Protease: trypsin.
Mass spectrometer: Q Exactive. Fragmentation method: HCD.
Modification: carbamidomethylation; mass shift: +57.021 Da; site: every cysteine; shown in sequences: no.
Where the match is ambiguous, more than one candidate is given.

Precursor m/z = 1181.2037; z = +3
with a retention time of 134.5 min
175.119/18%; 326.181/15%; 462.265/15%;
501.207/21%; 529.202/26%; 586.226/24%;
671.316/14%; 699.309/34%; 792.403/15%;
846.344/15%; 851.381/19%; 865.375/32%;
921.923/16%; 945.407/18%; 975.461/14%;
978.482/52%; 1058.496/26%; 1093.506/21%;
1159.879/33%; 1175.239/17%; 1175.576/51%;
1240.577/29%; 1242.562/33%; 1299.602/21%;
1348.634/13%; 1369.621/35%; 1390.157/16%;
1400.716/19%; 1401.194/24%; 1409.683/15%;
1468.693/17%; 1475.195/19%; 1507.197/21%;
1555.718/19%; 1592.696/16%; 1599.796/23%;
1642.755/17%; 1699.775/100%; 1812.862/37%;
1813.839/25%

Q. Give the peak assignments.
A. 175.119 (y1), 462.265 (y4), 792.403 (y7), 978.482 (y8), 1093.506 (y9), 1240.577 (y10), 1369.621 (y11), 1468.693 (y12), 1555.718 (y13), 1642.755 (y14), 1699.775 (y15), 1812.862 (y16), 975.461 (y17 2+), 1242.562 (y22 2+), 1348.634 (y24 2+), 1507.197 (y27 2+), 529.202 (b4), 586.226 (b5), 699.309 (b6), 846.344 (b7), 945.407 (b8), 1058.496 (b9), 1592.696 (b14), 865.375 (b15 2+), 921.923 (b16 2+), 1475.195 (y27-CH4SO 2+), 501.207 (a4), 671.316 (a6), 1159.879 (p-CH4SO 3+)

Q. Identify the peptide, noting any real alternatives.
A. FDEHGIM(ox)VLGCGPYHIGSSVEFDWCAVSSIR
Match probability: 0.99

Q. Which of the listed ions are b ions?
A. b4, b5, b6, b7, b8, b9, b14, b15 and b16.

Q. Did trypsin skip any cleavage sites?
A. Zero.

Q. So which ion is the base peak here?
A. You are looking at y15 at m/z 1699.775, which corresponds to the last 15 residues (GSSVEFDWCAVSSIR), charge 1+.